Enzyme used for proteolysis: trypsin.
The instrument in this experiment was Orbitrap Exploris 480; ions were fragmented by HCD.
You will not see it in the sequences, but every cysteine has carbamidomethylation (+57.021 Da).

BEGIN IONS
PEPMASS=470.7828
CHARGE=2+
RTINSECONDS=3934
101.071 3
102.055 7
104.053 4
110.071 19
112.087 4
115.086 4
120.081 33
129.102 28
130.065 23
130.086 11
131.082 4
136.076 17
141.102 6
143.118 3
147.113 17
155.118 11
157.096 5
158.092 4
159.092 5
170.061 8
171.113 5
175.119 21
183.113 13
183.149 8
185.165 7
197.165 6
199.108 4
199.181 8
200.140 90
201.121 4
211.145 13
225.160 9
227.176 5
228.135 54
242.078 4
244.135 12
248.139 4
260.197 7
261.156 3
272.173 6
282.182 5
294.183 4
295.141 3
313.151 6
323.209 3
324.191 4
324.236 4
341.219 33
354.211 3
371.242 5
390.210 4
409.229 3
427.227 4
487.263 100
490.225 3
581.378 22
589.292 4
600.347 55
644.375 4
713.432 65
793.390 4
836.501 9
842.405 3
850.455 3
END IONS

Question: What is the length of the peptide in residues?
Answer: A total of 9 residues.

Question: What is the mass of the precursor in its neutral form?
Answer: Using (m/z − 1.00728) × 2, the mass is 939.551 Da.

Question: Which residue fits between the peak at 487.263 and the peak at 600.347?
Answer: A gap of 113.084 fits leucine or isoleucine (L/I), residue mass 113.084.

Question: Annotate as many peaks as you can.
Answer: 112.087 [R-NH3 immonium]; 158.092 [y1-NH3]; 175.119 [y1]; 183.149 [internal IP-CO]; 199.181 [internal LI-CO]; 200.140 [a2]; 211.145 [internal IP]; 227.176 [internal LI]; 228.135 [b2]; 244.135 [y5^2]; 313.151 [internal PGGT]; 323.209 [b3-H2O]; 324.191 [b3-NH3]; 341.219 [b3]; 390.210 [y4]; 487.263 [y5]; 600.347 [y6]; 713.432 [y7]

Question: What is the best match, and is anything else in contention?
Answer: NLIIPGGTR
Estimated confidence: high, 98%

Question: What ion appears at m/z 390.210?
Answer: Ion y4 is the peak at m/z 390.210: the last 4 residues (GGTR), charge 1+.

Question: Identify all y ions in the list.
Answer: y1, y4, y5, y6 and y7.

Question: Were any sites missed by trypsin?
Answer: Zero.